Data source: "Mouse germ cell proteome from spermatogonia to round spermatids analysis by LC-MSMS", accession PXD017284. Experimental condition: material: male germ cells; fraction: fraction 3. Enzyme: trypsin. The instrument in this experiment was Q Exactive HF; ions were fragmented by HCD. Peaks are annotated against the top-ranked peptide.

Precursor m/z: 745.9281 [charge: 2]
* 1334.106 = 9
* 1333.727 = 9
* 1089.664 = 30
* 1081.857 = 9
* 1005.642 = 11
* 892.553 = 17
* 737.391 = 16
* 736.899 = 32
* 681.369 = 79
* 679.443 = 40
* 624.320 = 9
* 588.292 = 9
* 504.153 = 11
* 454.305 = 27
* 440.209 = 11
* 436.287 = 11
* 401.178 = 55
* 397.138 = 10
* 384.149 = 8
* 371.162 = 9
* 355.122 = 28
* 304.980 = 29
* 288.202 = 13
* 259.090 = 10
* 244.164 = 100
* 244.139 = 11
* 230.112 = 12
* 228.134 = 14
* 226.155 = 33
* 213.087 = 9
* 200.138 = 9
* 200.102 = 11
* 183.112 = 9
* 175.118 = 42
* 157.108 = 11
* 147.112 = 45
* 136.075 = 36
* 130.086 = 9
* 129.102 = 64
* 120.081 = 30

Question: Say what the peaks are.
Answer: [(244.164, "y2"), (129.102, "y1-H2O"), (147.112, "y1"), (679.443, "y6"), (226.155, "y2-H2O"), (355.122, "b3-H2O"), (454.305, "y4"), (892.553, "y8"), (1005.642, "y9"), (436.287, "y4-H2O"), (259.090, "b2"), (130.086, "y1-NH3")]

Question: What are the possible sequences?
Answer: EENLLNVPKPLPK (99%)

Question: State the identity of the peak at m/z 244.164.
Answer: The identity of the m/z 244.164 peak is y2: the last 2 residues (PK), charge 1+.